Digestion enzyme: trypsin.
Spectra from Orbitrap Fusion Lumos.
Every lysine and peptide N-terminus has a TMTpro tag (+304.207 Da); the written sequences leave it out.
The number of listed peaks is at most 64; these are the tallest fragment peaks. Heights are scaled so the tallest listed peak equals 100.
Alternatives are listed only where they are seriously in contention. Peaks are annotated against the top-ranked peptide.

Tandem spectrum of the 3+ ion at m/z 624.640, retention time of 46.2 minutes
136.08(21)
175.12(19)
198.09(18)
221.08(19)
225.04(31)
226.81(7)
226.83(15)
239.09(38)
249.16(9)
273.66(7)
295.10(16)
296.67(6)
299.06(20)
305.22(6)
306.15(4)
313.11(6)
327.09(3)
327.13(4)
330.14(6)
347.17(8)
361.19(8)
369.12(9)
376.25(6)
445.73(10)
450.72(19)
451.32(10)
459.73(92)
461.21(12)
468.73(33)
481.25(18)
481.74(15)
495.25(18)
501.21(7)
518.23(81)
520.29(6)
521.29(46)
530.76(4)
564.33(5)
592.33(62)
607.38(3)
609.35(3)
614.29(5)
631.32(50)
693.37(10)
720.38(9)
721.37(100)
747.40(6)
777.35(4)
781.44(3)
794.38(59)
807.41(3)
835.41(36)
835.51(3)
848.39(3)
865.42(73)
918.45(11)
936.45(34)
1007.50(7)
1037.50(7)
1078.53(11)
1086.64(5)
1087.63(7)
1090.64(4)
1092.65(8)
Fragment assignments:
721.37  b(4)
459.73  y(9)-18^2
518.23  y(5)
865.42  y(8)
592.33  b(3)
794.38  y(7)
631.32  y(6)
521.29  b(2)
835.41  b(5)
936.45  b(6)
468.73  y(9)^2
136.08  immonium Y
175.12  y(1)
461.21  y(4)
1078.53  b(8)
918.45  b(6)-18
693.37  a(4)
347.17  y(3)
1037.50  y(10)
501.21  y(5)-17
1007.50  b(7)
330.14  y(3)-17
305.22  whole tag
614.29  y(6)-17
564.33  a(3)
306.15  int(AAY)
777.35  y(7)-17
807.41  a(5)
848.39  y(8)-17
Rank 1: TDAQ[+0.9840]NTAAYIGNGDR (prob. 95%)
Modifications: deamidation on Q4; Calculated monoisotopic mass: 1870.8982 Da; Intensity explained: 68%; Bonds covered: 12 of 14